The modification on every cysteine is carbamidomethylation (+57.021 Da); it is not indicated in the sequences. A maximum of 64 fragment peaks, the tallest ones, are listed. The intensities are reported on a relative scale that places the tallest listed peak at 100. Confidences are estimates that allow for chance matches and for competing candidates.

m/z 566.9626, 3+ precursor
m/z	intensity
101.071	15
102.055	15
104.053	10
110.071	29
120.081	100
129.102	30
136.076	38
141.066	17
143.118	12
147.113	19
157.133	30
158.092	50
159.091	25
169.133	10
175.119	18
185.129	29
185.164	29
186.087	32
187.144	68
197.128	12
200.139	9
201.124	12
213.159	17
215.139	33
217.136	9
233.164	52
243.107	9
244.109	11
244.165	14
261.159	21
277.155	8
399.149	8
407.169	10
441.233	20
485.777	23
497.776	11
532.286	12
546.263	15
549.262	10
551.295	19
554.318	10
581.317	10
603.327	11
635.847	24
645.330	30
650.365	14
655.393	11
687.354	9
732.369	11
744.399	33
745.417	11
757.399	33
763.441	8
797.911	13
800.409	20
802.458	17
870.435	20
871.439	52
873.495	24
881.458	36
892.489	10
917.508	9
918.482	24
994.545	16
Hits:
  NAGWYLLHVVNGAER (high)
Modified residues: none
Formula: C77H115N23O21
Error: +1.3 ppm
Share of listed intensity explained: 35%
Bonds covered: 10 of 14
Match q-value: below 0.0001
Identified fragments: 102.055: imm. E; 110.071: imm. H; 136.076: imm. Y; 158.092: a2; 159.091: imm. W; 175.119: y1; 186.087: b2; 243.107: b3; 407.169: int. GWY; 441.233: y8(2+); 497.776: y9(2+); 546.263: y5; 554.318: y10(2+); 635.847: y11(2+); 645.330: y6; 744.399: y7; 757.399: y13(2+); 800.409: b7-H2O; 881.458: y8; 994.545: y9

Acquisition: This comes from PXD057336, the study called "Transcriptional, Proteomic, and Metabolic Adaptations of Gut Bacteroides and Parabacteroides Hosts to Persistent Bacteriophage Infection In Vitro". Proteins were cut into peptides with trypsin. Instrument used: Orbitrap Exploris 480. Fragmentation used: HCD.